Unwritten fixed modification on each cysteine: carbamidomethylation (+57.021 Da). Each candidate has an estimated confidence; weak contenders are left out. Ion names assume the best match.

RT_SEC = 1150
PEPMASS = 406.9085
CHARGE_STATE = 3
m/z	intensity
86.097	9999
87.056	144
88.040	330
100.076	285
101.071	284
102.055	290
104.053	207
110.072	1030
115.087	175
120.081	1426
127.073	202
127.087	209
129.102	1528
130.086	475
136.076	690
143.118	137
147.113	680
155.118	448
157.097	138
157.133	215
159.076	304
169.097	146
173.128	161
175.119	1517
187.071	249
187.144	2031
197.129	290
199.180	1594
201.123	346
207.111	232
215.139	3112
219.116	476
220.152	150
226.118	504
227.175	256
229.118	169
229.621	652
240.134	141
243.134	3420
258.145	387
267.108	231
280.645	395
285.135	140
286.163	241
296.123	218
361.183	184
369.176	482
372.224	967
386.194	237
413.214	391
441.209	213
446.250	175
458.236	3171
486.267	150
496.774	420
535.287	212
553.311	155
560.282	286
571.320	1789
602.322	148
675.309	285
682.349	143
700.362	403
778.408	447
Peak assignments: y1 +K at 147.113 | y3 +PQ at 372.224 | y4 +Y at 535.287 | y6 +DK at 778.408 | y7²⁺ +L at 446.250 | y8²⁺ +T at 496.774 | y9²⁺ +I at 553.311 | b2 +LI at 227.175 | y1-H2O at 129.102 | y1-NH3 at 130.086 | y2-NH3 at 258.145 | a2 at 199.180 | L/I immonium at 86.097 | D immonium at 88.040 | Q immonium at 101.071 | Y immonium at 136.076
Leading candidate: LITLDKYPQK
Assignment confidence: 0.99
Other contenders: none
PTMs: none
Elemental formula: C57H95N13O16
Monoisotopic mass: 1217.7020 Da
Precursor mass error: +1.4 ppm
Bonds covered: 7 of 9
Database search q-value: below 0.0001
Protein match: Iron ion ABC transporter, periplasmic component (VSAL_p320_27, B6ET68)
Location: 32-41
Organism: Aliivibrio salmonicida
Precursor neutral mass: 1217.704 Da
Order taken from the database: D5-K6, P8-Q9

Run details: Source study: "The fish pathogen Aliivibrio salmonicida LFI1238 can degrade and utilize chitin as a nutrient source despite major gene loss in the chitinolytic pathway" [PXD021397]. The sample analysed here came from Aliivibrio salmonicida LFI1238. Conditions of this sample: strain: LFI1238; medium: minimal medium with 1% beta-chitin as sole carbon source; time: mid-exponential phase. Protease for the digest: trypsin. Instrument: Q Exactive; fragmentation: HCD.